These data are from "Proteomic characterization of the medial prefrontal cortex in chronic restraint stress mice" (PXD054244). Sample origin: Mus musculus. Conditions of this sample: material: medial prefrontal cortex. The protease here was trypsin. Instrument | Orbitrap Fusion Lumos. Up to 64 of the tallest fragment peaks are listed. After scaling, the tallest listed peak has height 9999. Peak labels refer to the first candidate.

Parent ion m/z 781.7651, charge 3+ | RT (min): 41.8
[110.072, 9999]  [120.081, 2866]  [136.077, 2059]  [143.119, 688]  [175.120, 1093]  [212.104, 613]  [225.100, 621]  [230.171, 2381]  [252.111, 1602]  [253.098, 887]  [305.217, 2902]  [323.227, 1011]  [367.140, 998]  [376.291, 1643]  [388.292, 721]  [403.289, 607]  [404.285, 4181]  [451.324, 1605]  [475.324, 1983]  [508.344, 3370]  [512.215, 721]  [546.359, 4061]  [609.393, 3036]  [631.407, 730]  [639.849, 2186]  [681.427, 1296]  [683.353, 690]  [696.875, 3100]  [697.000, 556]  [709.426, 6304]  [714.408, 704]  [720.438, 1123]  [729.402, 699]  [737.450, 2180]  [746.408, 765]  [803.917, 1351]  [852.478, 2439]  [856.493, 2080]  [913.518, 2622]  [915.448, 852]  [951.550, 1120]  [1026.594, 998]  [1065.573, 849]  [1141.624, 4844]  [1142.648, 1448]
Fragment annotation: [(110.072, "immonium H"), (120.081, "immonium F"), (136.077, "immonium Y"), (252.111, "HN internal"), (305.217, "cleaved tag"), (367.140, "DHN internal"), (376.291, "a1"), (404.285, "b1"), (451.324, "y1"), (475.324, "b2"), (508.344, "y2"), (546.359, "b3"), (609.393, "y3"), (639.849, "b9 2+"), (681.427, "a4"), (696.875, "b10 2+"), (709.426, "b4"), (737.450, "y4"), (746.408, "b11 2+"), (803.917, "b12 2+"), (852.478, "y5"), (856.493, "b5"), (913.518, "b6"), (951.550, "y6"), (1026.594, "b7"), (1141.624, "b8")]
Assignment: [TMTpro]-VAAYFGLDHNVDQTGK[TMTpro]
Assignment confidence: 0.99
Formula: C93[13C]14H165N23[15N]4O31 | Calculated monoisotopic mass: 2342.2516 Da | Cleavages seen: 15 of 15 | Protein match: cAMP-regulated phosphoprotein 21 (Arpp21, Q9DCB4) | Protein positions: 201-216 | Organism: Mus musculus | Residues the ladder does not order: none